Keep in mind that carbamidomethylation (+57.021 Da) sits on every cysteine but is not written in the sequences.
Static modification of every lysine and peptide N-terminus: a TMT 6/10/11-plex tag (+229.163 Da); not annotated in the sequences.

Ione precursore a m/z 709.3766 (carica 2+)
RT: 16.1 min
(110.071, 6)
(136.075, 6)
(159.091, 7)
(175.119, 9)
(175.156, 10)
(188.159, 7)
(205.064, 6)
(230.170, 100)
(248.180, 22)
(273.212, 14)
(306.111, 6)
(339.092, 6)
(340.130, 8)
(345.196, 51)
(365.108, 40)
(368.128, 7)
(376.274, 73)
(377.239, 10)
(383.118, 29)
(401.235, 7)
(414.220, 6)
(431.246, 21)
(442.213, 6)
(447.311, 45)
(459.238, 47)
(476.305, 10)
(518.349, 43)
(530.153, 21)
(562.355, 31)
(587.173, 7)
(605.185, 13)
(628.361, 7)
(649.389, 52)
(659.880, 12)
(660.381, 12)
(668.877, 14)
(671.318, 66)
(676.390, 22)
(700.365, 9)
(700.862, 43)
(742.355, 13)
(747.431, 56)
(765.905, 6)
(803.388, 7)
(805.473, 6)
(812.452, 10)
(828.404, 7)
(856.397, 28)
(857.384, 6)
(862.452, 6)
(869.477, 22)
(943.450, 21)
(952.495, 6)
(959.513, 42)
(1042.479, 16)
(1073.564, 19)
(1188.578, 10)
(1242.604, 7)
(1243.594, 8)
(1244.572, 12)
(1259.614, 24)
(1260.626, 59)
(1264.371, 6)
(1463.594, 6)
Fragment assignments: y(1) at 376.274, y(2) at 562.355, y(3) at 676.390, y(4) at 747.431, y(5) at 862.452, y(6) at 959.513, y(7) at 1073.564, b(1) at 345.196, b(2) at 459.238, b(4) at 671.318, b(5) at 742.355, b(6) at 856.397, b(7) at 1042.479, b(2)-17 at 442.213, a(2) at 431.246, a(6) at 828.404, p-18^2 at 700.365, p-17^2 at 700.862, immonium W at 159.091, whole tag at 230.170
Top candidate: DNPDANWK, secure
Theoretical neutral mass: 1416.7403 Da
Error: -1.2 ppm
Intensity explained: 50%
Organism: Gallus gallus
Neutral mass: 1416.739 Da

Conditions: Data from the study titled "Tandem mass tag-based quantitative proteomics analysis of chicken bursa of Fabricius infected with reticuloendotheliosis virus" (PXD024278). The sample was sourced from Gallus gallus. The sample: strain: specific-pathogen-free chicken; material: bursa of Fabricius; fraction: 5. enzyme=trypsin. The mass spectrometer used was Q Exactive Plus, with HCD as the fragmentation method.